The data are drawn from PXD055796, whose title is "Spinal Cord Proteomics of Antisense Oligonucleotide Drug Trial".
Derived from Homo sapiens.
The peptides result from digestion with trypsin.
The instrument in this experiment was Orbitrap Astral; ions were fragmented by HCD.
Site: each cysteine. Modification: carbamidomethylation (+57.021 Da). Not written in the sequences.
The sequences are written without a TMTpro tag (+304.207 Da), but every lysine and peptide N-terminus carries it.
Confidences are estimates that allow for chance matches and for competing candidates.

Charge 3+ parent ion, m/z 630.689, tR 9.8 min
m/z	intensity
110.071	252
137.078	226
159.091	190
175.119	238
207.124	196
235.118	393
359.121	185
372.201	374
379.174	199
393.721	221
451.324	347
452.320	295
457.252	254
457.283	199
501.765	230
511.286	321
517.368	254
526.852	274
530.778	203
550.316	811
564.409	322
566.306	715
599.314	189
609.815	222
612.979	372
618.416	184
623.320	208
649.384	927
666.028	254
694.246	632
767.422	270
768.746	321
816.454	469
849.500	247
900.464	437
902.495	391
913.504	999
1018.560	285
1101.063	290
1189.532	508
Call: TSGVLSQPHLPFFR
P(correct): 99%
Modifications: only the fixed ones
Intensity explained: 35%
Bonds covered: 7 of 13
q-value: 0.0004
Observed mass: 1889.045 Da
Order taken from the database: T1-G3, L5-S6, H9-L10, P11-F13
Peaks accounted for: 175.119: y1, 566.306: y4, 816.454: y6, 913.504: y7, 457.252: y7^2, 550.316: b3, 649.384: b4, 849.500: b6, 110.071: imm(H)